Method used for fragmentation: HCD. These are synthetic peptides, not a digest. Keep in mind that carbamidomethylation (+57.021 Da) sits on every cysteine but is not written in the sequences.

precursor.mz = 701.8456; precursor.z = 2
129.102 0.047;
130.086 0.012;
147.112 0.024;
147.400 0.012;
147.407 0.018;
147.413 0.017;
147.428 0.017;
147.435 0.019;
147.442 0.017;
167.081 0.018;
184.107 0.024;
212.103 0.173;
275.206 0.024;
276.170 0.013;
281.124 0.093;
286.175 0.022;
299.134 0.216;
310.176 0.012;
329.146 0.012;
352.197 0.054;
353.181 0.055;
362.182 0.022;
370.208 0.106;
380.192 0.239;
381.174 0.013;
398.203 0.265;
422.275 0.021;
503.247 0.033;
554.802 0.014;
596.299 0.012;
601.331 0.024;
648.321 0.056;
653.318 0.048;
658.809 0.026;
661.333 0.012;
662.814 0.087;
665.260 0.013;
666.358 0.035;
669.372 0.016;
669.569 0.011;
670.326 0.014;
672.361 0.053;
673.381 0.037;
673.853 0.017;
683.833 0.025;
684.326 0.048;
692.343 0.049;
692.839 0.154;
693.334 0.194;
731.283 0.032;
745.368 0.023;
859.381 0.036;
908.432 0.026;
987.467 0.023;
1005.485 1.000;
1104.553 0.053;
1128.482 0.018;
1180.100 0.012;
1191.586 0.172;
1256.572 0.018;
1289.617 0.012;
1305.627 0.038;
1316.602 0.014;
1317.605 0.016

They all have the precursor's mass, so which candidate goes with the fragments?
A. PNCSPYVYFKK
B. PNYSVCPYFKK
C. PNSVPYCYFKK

Which one? C, PNSVPYCYFKK. b and y ions matched: 10 for A, 10 for B and 17 for C.

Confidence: near certain
Fragment assignments: [(147.112, "y1"), (275.206, "y2"), (422.275, "y3"), (745.368, "y5"), (908.432, "y6"), (1005.485, "y7"), (503.247, "y7(2+)"), (1104.553, "y8"), (1191.586, "y9"), (596.299, "y9(2+)"), (1305.627, "y10"), (653.318, "y10(2+)"), (212.103, "b2"), (299.134, "b3"), (398.203, "b4"), (1128.482, "b9"), (1256.572, "b10"), (129.102, "y1-H2O"), (130.086, "y1-NH3"), (281.124, "b3-H2O"), (380.192, "b4-H2O"), (381.174, "b4-NH3"), (184.107, "a2"), (370.208, "a4"), (692.839, "p-H2O(2+)"), (693.334, "p-NH3(2+)"), (276.170, "internal FK"), (731.283, "internal PYCYF"), (859.381, "internal PYCYFK")]